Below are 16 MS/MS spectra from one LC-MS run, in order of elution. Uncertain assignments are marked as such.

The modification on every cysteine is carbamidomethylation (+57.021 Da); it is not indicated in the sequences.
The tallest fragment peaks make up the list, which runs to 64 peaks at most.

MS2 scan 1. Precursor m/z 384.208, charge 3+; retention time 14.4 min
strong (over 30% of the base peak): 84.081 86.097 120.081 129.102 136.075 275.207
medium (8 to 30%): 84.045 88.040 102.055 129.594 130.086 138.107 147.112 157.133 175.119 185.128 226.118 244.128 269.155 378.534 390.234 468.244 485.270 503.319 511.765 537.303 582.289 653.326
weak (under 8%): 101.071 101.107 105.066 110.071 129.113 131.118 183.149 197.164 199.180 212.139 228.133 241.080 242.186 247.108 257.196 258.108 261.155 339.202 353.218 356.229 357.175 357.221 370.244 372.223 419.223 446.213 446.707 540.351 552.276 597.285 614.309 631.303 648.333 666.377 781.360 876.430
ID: KLQEDFDKK 80%; or KLQDEFDKK 15%
These differ by one swap of neighbours.
Identified fragments (first sequence):
147.11: y1 +K
275.21: y2 +K
138.11: y2++
390.23: y3 +D
537.30: y4 +F
269.16: y4++
511.77: y8++
242.19: b2 +KL
370.24: b3 +Q
614.31: b5 +ED
129.10: y1-H2O
130.09: y1-NH3
257.20: y2-H2O
129.59: y2-NH3++
372.22: y3-H2O
446.21: y7-H2O++
446.71: y7-NH3++
353.22: b3-NH3
597.29: b5-NH3
101.11: a1
378.53: precursor-NH3+++
244.13: int. DK
258.11: int. QE
84.05: Imm-E-H2O
84.08: Imm-K-NH3
86.10: Imm-L/I
88.04: Imm-D
101.07: Imm-Q
102.06: Imm-E
120.08: Imm-F
Probable second peptide in the scan: KVQEYLDKK (3+), giving b3 356.23, b4 485.27, y4 503.32, b5 648.33, y5 666.38

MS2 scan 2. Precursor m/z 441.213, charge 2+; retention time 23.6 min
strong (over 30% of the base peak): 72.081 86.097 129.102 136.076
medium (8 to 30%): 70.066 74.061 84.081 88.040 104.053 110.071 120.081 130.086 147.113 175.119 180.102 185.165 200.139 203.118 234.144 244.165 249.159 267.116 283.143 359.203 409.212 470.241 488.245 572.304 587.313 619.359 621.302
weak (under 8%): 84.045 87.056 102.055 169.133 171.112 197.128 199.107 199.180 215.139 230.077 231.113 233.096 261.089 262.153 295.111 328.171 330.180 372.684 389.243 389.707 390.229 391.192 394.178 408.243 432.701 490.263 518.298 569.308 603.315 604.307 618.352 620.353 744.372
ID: M[Oxidation]FVEPSR 99%
Matched intensity: 30%
Residues whose order the peaks leave open: M1-F2
Identified fragments:
175.12: y1 +R
262.15: y2 +S
359.20: y3 +P
488.25: y4 +E
587.31: y5 +V
295.11: b2 +M[Oxidation]F
394.18: b3 +V
569.31: y5-H2O
231.11: b2-CH4SO
330.18: b3-CH4SO
267.12: a2
409.21: precursor-CH4SO++
432.70: precursor-NH3++
70.07: Imm-P
72.08: Imm-V
84.05: Imm-E-H2O
102.06: Imm-E
104.05: Imm-M
120.08: Imm-F

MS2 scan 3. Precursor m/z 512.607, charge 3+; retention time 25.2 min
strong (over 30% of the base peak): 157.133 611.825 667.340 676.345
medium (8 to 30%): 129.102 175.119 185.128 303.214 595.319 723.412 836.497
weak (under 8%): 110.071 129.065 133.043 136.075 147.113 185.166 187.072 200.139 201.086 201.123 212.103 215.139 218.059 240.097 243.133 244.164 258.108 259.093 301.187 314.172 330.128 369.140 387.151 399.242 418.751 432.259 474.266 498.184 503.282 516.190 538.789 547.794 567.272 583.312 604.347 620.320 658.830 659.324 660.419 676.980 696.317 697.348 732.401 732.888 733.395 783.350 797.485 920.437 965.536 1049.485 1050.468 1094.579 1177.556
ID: AIEGAEELKYEKR 99%
Matched intensity: 84%
Residues whose order the peaks leave open: none
Identified fragments:
175.12: y1 +R
303.21: y2 +K
432.26: y3 +E
595.32: y4 +Y
723.41: y5 +K
836.50: y6 +L
418.75: y6++
965.54: y7 +E
1094.58: y8 +E
547.79: y8++
583.31: y9++ +A
611.83: y10++ +G
676.35: y11++ +E
732.89: y12++ +I
185.13: b2 +AI
314.17: b3 +E
474.27: y7-H2O++
538.79: y8-H2O++
667.34: y11-H2O++
157.13: a2
129.07: int. GA
187.07: int. EG
201.09: int. AE
215.14: int. IE-CO
240.10: int. EGA-H2O
243.13: int. IE
258.11: int. EGA
259.09: int. EE
330.13: int. AEE
387.15: int. EGAE
136.08: Imm-Y
733.40: y12++ isotope

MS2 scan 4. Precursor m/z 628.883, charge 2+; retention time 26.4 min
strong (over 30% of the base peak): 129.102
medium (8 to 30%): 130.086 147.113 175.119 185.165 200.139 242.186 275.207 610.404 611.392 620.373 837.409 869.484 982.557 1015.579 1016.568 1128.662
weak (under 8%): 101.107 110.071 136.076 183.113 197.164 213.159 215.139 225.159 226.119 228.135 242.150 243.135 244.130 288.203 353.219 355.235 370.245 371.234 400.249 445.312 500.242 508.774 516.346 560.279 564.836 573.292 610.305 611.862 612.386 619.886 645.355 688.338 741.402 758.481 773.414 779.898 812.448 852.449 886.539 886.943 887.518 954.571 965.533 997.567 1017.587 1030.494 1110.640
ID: KLEQEIAGLKK 99%
Matched intensity: 62%
Residues whose order the peaks leave open: E5-I6
Identified fragments:
147.11: y1 +K
275.21: y2 +K
445.31: y4 +GL
516.35: y5 +A
758.48: y7 +EI
886.54: y8 +Q
1015.58: y9 +E
1128.66: y10 +L
564.84: y10++
242.19: b2 +KL
371.23: b3 +E
741.40: b6 +QEI
812.45: b7 +A
869.48: b8 +G
982.56: b9 +L
1110.64: b10 +K
129.10: y1-H2O
130.09: y1-NH3
997.57: y9-H2O
225.16: b2-NH3
353.22: b3-H2O
852.45: b8-NH3
965.53: b9-NH3
101.11: a1
619.89: precursor-H2O++
620.37: precursor-NH3++
242.15: int. IAG
355.24: int. IAGL
370.25: int. AGLK

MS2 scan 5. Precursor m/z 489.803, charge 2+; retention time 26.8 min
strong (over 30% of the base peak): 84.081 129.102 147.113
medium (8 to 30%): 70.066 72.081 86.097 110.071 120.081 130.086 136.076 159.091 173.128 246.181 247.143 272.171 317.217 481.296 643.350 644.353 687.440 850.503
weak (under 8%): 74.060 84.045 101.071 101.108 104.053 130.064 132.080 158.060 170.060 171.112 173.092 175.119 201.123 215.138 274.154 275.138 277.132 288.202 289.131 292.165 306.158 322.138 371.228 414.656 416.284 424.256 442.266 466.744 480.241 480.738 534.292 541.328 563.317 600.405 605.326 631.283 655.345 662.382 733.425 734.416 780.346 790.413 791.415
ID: KYSALVAVK 99%
Matched intensity: 63%
Residues whose order the peaks leave open: A4-L5
Identified fragments:
147.11: y1 +K
246.18: y2 +V
317.22: y3 +A
416.28: y4 +V
600.41: y6 +AL
687.44: y7 +S
850.50: y8 +Y
292.17: b2 +KY
563.32: b5 +SAL
662.38: b6 +V
733.43: b7 +A
129.10: y1-H2O
130.09: y1-NH3
274.15: b2-H2O
275.14: b2-NH3
101.11: a1
322.14: int. YSA
371.23: int. SALV
72.08: Imm-V
84.08: Imm-K-NH3
86.10: Imm-L/I
136.08: Imm-Y

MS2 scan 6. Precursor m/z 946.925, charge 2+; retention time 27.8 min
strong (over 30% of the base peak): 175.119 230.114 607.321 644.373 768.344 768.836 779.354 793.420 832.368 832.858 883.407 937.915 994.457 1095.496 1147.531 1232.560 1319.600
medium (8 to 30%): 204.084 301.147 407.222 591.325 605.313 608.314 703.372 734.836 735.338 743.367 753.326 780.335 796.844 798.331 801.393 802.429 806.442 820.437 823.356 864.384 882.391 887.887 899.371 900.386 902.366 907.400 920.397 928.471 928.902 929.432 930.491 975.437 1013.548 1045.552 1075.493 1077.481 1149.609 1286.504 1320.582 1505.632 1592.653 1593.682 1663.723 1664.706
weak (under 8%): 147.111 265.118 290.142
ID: TQASGESHTSQGDGFLDR 99%
Matched intensity: 52%
Residues whose order the peaks leave open: T1-Q2, G5-E6, S10-Q11, G12-D13, G14-L16
Identified fragments:
175.12: y1 +R
290.14: y2 +D
607.32: y5 +GFL
779.35: y7 +GD
994.46: y9 +SQ
1095.50: y10 +T
1232.56: y11 +H
1319.60: y12 +S
1505.63: y14 +GE
753.33: y14++
1592.65: y15 +S
796.84: y15++
1663.72: y16 +A
832.37: y16++
230.11: b2 +TQ
301.15: b3 +A
798.33: b8
899.37: b9 +T
1286.50: b13
1077.48: y10-H2O
823.36: y16-H2O++
887.89: y17-NH3++
780.34: b8-H2O
937.92: precursor-H2O++

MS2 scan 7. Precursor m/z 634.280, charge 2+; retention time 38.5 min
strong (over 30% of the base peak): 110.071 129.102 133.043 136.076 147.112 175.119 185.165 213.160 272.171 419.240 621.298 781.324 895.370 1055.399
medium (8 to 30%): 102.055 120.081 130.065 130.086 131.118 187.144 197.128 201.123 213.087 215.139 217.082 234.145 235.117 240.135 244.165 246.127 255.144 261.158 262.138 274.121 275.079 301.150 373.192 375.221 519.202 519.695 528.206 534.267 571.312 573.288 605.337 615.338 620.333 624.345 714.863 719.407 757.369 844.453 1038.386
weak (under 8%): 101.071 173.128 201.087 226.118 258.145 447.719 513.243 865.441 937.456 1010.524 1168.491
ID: VLCNCSDFPR 99%
Matched intensity: 54%
Residues whose order the peaks leave open: none
Identified fragments:
175.12: y1 +R
272.17: y2 +P
419.24: y3 +F
534.27: y4 +D
621.30: y5 +S
781.32: y6 +C
895.37: y7 +N
1055.40: y8 +C
528.21: y8++
1168.49: y9 +L
213.16: b2 +VL
373.19: b3 +C
255.14: y2-NH3
1038.39: y8-NH3
519.20: y8-H2O++
519.70: y8-NH3++
185.17: a2
246.13: int. LC-CO
274.12: int. LC
275.08: int. CN
120.08: Imm-F
133.04: Imm-C(cam)

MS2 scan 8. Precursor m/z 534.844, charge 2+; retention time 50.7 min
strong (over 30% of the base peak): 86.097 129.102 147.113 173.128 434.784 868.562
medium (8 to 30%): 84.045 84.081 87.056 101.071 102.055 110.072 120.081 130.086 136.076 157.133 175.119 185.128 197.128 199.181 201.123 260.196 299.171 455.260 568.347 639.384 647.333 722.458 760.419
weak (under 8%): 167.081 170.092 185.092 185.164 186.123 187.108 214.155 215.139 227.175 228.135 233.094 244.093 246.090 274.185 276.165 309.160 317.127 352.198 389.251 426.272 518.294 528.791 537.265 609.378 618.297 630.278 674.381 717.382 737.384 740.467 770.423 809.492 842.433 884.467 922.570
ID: SLPLREILK 90%
Matched intensity: 57%
Residues whose order the peaks leave open: S1-L2, P3-I7
Identified fragments:
147.11: y1 +K
260.20: y2 +L
868.56: y7
434.78: y7++
201.12: b2 +SL
809.49: b7
922.57: b8 +L
129.10: y1-H2O
130.09: y1-NH3
426.27: y7-NH3++
173.13: a2
199.18: int. IL-CO
227.18: int. IL
722.46: int. PLREIL
84.05: Imm-E-H2O
84.08: Imm-K-NH3
86.10: Imm-L/I
102.06: Imm-E

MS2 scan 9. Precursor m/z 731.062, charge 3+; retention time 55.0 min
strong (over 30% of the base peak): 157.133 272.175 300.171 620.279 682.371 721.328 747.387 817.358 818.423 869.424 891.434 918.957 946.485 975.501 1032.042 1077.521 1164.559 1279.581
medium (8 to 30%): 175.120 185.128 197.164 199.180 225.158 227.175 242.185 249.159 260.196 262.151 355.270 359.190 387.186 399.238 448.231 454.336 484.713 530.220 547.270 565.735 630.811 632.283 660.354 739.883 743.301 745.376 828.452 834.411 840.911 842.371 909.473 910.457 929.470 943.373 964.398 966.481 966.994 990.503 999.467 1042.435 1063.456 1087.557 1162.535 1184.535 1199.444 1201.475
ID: KLLVGSDDYGRDLTGVQNLK 90%
Matched intensity: 28%
Residues whose order the peaks leave open: S6-D7, Y9-Q17, L19-K20
Identified fragments:
260.20: y2 +LK
682.37: y12++
739.88: y13++ +D
840.91: y15++ +SD
869.42: y16++ +G
918.96: y17++ +V
975.50: y18++ +L
1032.04: y19++ +L
242.19: b2 +KL
355.27: b3 +L
454.34: b4 +V
828.45: b8
909.47: b17++
966.99: y18-NH3++
225.16: b2-NH3
387.19: int. DLTG

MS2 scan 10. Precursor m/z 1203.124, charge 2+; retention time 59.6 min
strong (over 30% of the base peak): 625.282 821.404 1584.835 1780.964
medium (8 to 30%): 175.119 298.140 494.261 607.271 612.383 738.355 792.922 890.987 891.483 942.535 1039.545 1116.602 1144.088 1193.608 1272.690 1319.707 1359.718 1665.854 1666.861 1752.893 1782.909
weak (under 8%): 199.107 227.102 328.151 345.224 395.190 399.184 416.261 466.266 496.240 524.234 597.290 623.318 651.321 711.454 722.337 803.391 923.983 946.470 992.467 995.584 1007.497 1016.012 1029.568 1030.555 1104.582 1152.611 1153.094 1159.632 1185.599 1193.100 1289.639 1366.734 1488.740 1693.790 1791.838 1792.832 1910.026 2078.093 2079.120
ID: TPEPAEPVPQSGVSSPTSAAVAGLR 99%
Matched intensity: 70%
Residues whose order the peaks leave open: T1-P2, P4-A5, P9-Q10, G12-V13, P16-V21, G23-L24
Identified fragments:
175.12: y1 +R
345.22: y3 +GL
416.26: y4 +A
942.54: y10
1029.57: y11 +S
1116.60: y12 +S
1272.69: y14 +GV
1359.72: y15 +S
1584.84: y17 +PQ
792.92: y17++
1780.96: y19 +PV
890.99: y19++
2078.09: y22 +PAE
1039.55: y22++
199.11: b2 +TP
328.15: b3 +E
496.24: b5 +PA
625.28: b6 +E
722.34: b7 +P
821.40: b8 +V
1289.64: b13
1666.86: y18-NH3
1144.09: y24-NH3++
607.27: b6-H2O
803.39: b8-H2O
597.29: a6
227.10: int. PE
298.14: int. EPA
395.19: int. PEPA
494.26: int. PAEPV
524.23: int. PEPAE
891.48: y19++ isotope

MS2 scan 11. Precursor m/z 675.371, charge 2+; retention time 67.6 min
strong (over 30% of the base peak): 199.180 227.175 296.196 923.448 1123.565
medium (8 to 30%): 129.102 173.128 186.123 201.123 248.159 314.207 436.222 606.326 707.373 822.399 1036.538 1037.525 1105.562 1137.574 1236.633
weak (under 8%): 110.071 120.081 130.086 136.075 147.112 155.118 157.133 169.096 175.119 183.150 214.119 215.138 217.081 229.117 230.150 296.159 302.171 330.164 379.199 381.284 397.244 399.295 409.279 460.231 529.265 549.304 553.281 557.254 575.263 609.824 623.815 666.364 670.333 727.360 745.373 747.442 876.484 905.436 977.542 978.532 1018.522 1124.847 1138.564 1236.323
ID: ILSITDTGIGMTK 99%
Matched intensity: 84%
Residues whose order the peaks leave open: none
Identified fragments:
147.11: y1 +K
248.16: y2 +T
379.20: y3 +M
436.22: y4 +G
549.30: y5 +I
606.33: y6 +G
707.37: y7 +T
822.40: y8 +D
923.45: y9 +T
1036.54: y10 +I
1123.57: y11 +S
227.18: b2 +IL
314.21: b3 +S
129.10: y1-H2O
130.09: y1-NH3
230.15: y2-H2O
905.44: y9-H2O
1018.52: y10-H2O
1105.56: y11-H2O
553.28: y11-H2O++
609.82: y12-H2O++
296.20: b3-H2O
409.28: b4-H2O
199.18: a2
666.36: precursor-H2O++
173.13: int. LS-CO
201.12: int. LS
215.14: int. IT
217.08: int. TD
302.17: int. SIT
330.16: int. ITD

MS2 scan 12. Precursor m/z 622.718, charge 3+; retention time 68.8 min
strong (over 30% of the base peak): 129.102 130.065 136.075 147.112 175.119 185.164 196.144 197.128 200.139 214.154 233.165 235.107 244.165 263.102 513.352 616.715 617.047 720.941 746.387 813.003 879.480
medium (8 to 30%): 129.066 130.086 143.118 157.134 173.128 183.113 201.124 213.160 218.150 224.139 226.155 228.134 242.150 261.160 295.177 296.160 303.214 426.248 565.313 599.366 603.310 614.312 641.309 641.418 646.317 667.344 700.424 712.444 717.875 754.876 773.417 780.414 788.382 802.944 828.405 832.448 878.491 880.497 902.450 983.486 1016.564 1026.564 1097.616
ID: QIALPFRKPLILMTPK 90%
Matched intensity: 31%
Residues whose order the peaks leave open: Q1-I2, A3-L4, P5-T14
Identified fragments:
147.11: y1 +K
244.17: y2 +P
720.94: y12++
813.00: y14++ +AL
242.15: b2 +QI
129.10: y1-H2O
130.09: y1-NH3
226.16: y2-H2O
224.14: b2-H2O
296.16: b3-NH3
214.15: a2
616.72: precursor-H2O+++
617.05: precursor-NH3+++

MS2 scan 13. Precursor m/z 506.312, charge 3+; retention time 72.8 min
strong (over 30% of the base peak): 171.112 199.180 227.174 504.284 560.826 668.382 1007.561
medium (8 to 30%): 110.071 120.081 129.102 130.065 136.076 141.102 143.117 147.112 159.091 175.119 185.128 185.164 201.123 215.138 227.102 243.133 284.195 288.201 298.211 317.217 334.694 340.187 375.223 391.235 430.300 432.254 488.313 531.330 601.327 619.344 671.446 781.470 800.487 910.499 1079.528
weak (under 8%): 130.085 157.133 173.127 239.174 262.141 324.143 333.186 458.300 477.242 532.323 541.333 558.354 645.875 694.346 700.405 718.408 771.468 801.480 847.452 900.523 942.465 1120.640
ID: LLAVLPEIHVVASR 99%
Matched intensity: 64%
Residues whose order the peaks leave open: A12-S13
Identified fragments:
175.12: y1 +R
333.19: y3 +AS
432.25: y4 +V
531.33: y5 +V
668.38: y6 +H
334.69: y6++
781.47: y7 +I
391.24: y7++
910.50: y8 +E
1007.56: y9 +P
504.28: y9++
1120.64: y10 +L
560.83: y10++
645.88: y12++ +AV
227.17: b2 +LL
298.21: b3 +A
199.18: a2
143.12: int. AV-CO
157.13: int. LA-CO
171.11: int. AV
185.13: int. LA
215.14: int. EI-CO
227.10: int. PE
243.13: int. EI
284.20: int. LAV
340.19: int. LPE
477.24: int. PEIH
110.07: Imm-H

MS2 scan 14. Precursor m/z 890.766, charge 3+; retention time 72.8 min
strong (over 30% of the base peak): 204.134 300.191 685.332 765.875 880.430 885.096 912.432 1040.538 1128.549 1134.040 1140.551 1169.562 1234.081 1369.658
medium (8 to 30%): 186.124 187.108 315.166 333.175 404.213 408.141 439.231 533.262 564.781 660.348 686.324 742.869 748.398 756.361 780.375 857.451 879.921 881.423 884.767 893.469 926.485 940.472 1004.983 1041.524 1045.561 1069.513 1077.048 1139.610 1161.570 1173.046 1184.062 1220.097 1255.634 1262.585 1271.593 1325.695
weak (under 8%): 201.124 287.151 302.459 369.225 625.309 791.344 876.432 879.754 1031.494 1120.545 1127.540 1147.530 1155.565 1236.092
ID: FRNLEHDLDNIREQVEEEAEGK 99%
Matched intensity: 55%
Residues whose order the peaks leave open: F1-R2, N3-E5, H6-D7, L8-D9, N10-R12, E13-V15
Identified fragments:
204.13: y2 +GK
333.18: y3 +E
404.21: y4 +A
533.26: y5 +E
791.34: y7 +EE
1147.53: y10 +EQV
765.88: y13++ +NIR
879.92: y15++ +LD
1184.06: y20++
660.35: b5
912.43: b7 +HD
1140.55: b9 +LD
940.47: b15++
1004.98: b16++ +E
1069.51: b17++ +E
1134.04: b18++ +E
1169.56: b19++ +A
1234.08: b20++ +E
1262.59: b21++ +G
186.12: y2-H2O
187.11: y2-NH3
315.17: y3-H2O
287.15: b2-NH3
780.38: b6-NH3
884.77: precursor-H2O+++
885.10: precursor-NH3+++
880.43: y15++ isotope

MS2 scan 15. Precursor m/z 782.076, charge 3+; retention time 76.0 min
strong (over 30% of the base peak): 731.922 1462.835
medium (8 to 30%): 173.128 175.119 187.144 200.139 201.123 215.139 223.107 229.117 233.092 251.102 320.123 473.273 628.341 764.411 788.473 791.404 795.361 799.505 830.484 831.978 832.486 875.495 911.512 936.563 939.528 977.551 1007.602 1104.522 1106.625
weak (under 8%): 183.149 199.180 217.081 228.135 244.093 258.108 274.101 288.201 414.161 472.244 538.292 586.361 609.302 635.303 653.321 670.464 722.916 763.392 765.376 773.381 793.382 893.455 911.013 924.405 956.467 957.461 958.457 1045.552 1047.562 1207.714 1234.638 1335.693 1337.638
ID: YSSEGASSLPGTTVAHELVVAIR 99%
Matched intensity: 59%
Residues whose order the peaks leave open: Y1-S2, S3-E4, P10-T12, T13-V14, L18-A21
Identified fragments:
175.12: y1 +R
288.20: y2 +I
670.46: y6
799.51: y7 +E
936.56: y8 +H
1007.60: y9 +A
1207.71: y11 +TV
1462.84: y14 +PGT
731.92: y14++
788.47: y15++ +L
831.98: y16++ +S
875.50: y17++ +S
911.01: y18++ +A
939.53: y19++ +G
1047.56: y21++ +SE
251.10: b2 +YS
722.92: y14-H2O++
233.09: b2-H2O
320.12: b3-H2O
223.11: a2
173.13: int. SL-CO
201.12: int. SL
217.08: int. SE
258.11: int. EGA
274.10: int. SEG
832.49: y16++ isotope
911.51: y18++ isotope

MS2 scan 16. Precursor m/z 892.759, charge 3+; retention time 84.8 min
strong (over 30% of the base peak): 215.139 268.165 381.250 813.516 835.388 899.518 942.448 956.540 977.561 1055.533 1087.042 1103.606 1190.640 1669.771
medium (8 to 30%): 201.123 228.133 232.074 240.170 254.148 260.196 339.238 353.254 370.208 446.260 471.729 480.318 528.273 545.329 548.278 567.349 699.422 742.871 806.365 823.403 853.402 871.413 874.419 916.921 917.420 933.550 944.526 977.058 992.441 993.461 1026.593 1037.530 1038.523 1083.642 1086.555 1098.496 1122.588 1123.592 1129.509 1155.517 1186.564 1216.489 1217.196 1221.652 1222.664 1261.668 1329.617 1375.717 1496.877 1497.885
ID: GPLVNSEFYPGWLSHWEEPFER 90%
Matched intensity: 22%
Residues whose order the peaks leave open: G1-L3, S6-F8, P10-W12, L13-S14, P19-R22
Identified fragments:
548.28: y4
806.37: y6 +EE
992.44: y7 +W
1129.51: y8 +H
1329.62: y10 +LS
1669.77: y13 +PGW
835.39: y13++
916.92: y14++ +Y
1098.50: y17++ +SEF
1155.52: y18++ +N
268.17: b3 +GPL
240.17: a3
917.42: y14++ isotope
Probable second peptide in the scan: ENDKEVGVAIMLNASFGPSGIVGELK (3+), giving y2 260.20, y4 446.26, y5 545.33, b8 871.41, y9 899.52, b9 942.45, y10 956.54, b10 1055.53, y11 1103.61, y12 1190.64, y13 1261.67, y14 1375.72

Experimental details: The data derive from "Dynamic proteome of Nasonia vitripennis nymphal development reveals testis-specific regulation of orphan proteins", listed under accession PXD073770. The sample analysed here came from Nasonia vitripennis. Protease for the digest: trypsin. For these measurements the instrument was Q Exactive HF.